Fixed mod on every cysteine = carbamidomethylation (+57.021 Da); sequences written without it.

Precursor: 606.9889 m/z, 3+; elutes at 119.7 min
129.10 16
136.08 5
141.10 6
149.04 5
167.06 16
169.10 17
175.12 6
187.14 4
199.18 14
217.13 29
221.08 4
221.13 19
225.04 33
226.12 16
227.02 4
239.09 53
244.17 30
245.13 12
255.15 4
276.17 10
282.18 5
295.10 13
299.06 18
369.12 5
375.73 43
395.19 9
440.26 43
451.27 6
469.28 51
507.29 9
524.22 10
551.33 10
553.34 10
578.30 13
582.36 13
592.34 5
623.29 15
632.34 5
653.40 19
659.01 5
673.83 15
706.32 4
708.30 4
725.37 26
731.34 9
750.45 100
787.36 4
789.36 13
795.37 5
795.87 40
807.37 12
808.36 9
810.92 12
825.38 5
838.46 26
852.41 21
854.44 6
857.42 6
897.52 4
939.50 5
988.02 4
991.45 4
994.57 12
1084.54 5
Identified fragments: y(2) (244.17) | y(4) (469.28) | y(5) (582.36) | y(6) (653.40) | y(7) (750.45) | y(7)^2 (375.73) | y(8) (897.52) | y(9) (994.57) | b(4) (524.22) | b(5) (623.29) | b(7) (825.38) | y(1)-H2O (129.10) | y(4)-H2O (451.27) | b(6)-H2O (706.32) | b(7)-H2O (807.37) | a(2) (221.13) | PAL internal (282.18) | PALPQ internal (507.29)
Sequence: TFQM(+15.99)VTTPFPALPQPK [confident]
PTMs: oxidation on M4
Molecular formula: C85H131N19O23S
Bonds covered: 9 of 15
Protein: BRD4-interacting chromatin-remodeling complex-associated protein (BICRA, Q9NZM4)
Organism: Homo sapiens
Precursor neutral mass: 1817.945 Da
Stretches of unproven order: T1-M4, P13-Q14, P15-K16

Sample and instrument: Sample origin: Homo sapiens. Sample conditions: strain: HEK293T; material: cells. The sample was digested using trypsin. Fragmentation was carried out by HCD.